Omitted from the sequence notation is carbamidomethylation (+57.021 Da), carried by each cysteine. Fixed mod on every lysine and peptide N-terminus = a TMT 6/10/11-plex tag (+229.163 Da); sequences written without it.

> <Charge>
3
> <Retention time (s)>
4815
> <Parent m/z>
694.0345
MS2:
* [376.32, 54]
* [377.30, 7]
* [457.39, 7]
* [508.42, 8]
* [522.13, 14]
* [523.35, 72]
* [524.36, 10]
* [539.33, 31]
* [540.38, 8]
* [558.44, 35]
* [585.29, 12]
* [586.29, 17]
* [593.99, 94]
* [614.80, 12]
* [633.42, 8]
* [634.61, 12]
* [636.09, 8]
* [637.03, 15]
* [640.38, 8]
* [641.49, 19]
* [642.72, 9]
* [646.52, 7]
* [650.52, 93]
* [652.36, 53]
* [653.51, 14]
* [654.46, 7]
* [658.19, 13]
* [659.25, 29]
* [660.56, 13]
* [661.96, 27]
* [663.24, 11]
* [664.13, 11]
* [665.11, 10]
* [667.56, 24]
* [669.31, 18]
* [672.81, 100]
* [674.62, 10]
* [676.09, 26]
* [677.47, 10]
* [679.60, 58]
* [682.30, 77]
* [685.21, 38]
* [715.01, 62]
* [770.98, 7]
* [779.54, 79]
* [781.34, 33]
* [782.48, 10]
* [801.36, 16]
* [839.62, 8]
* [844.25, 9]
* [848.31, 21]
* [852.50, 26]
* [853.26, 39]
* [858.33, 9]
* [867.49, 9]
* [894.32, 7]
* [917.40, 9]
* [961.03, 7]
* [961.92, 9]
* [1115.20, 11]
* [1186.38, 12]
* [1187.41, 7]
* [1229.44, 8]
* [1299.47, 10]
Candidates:
1) VQSEGQQEALEEFK, 99%
Calculated monoisotopic mass: 2079.0890 Da
Share of listed intensity explained: 48%
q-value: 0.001
From protein: Phospholipid-transporting ATPase ABCA3 (ABCA3, Q99758)
Residues: 1615-1628
Taxon: Homo sapiens
Measured neutral mass: 2079.082 Da
Peak identities: [(376.32, "y1+"), (377.30, "y1+ isotope"), (457.39, "b2+"), (523.35, "y2+"), (524.36, "y2+ isotope"), (558.44, "b8++"), (593.99, "b9++"), (641.49, "b10-H2O++"), (650.52, "b10++"), (652.36, "y3+"), (653.51, "y3+ isotope"), (676.09, "y9++"), (715.01, "b11++"), (779.54, "b12++"), (781.34, "y4+"), (782.48, "y4+ isotope"), (853.26, "b13++"), (858.33, "b6+"), (867.49, "y13-H2O++"), (894.32, "y5+")]

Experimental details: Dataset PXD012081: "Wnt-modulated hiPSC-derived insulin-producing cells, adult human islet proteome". The sample comes from Homo sapiens. The study tests whether modulating Wnt signalling (WNT3A, WNT4, WNT5A, WNT5B, WNT5A plus WNT5B, or the tankyrase inhibitor G007-LK) helps hiPSC-derived stage 7 insulin-producing cells mature toward adult human islets. Cells from three hiPSC lines at stages S6, S7 day 7, S7 day 14 and Wnt-modulated S7 cells, together with pooled adult human islets, were compared by TMT 11-plex global proteomics. Each LC-MS run is one basic-pH fraction of a multiplexed pool, so each run holds all conditions. The sample: run type: fraction series; material: hiPSC-derived pancreatic endocrine cells and adult pancreatic islets (mixed in TMT pool); extract: basic pH reversed-phase peptide fraction. The peptides come from proteins digested with trypsin. Instrument: Orbitrap Fusion (fragmentation by CID). Fragment m/z values are accurate only to about 0.5.